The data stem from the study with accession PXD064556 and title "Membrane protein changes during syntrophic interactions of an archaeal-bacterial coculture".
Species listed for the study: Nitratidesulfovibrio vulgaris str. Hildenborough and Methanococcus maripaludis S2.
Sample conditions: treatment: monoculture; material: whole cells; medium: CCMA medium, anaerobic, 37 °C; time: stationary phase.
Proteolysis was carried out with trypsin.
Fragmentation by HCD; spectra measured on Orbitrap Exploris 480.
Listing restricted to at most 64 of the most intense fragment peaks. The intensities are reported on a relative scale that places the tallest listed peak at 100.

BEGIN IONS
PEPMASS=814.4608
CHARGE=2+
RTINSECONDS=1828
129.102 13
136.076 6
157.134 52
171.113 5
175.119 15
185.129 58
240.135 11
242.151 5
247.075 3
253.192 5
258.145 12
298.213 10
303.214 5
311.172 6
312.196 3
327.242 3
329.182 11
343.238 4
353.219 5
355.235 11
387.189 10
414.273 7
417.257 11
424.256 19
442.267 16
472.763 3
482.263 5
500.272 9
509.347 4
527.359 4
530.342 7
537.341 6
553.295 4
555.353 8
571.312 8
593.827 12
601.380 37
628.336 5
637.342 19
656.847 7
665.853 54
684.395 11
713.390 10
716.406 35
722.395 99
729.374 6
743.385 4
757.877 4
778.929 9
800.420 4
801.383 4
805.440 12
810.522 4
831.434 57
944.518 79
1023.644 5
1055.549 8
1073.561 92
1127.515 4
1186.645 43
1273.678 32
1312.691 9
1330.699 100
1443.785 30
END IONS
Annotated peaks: 175.119 -> y1 +R | 303.214 -> y2 +K | 417.257 -> y3 +N | 530.342 -> y4 +L | 601.380 -> y5 +A | 716.406 -> y6 +D | 831.434 -> y7 +D | 944.518 -> y8 +L | 472.763 -> y8²⁺ | 1073.561 -> y9 +E | 1186.645 -> y10 +L | 593.827 -> y10²⁺ | 1273.678 -> y11 +S | 637.342 -> y11²⁺ | 1330.699 -> y12 +G | 665.853 -> y12²⁺ | 1443.785 -> y13 +I | 722.395 -> y13²⁺ | 185.129 -> b2 +AI | 298.213 -> b3 +I | 355.235 -> b4 +G | 442.267 -> b5 +S | 555.353 -> b6 +L | 684.395 -> b7 +E | 1055.549 -> y9-H2O | 628.336 -> y11-H2O²⁺ | 1312.691 -> y12-H2O | 656.847 -> y12-H2O²⁺ | 713.390 -> y13-H2O²⁺ | 424.256 -> b5-H2O | 537.341 -> b6-H2O | 157.134 -> a2 | 327.242 -> a4 | 414.273 -> a5 | 527.359 -> a6 | 171.113 -> IG internal | 240.135 -> IGS-H2O internal | 258.145 -> IGS internal | 387.189 -> GSLE internal
Putative peptide: AIIGSLELDDALNKR (99%)
Molecular formula: C70H122N20O24 | Calculated mass: 1626.8941 Da | Error: +8.0 ppm | Backbone bonds with an ion: 13 of 14 | From protein: Band 7 protein:Stomatin (MMP1036, Q6LYF5) | Position in protein: 118-132 | Residues whose order the peaks leave open: A1-I2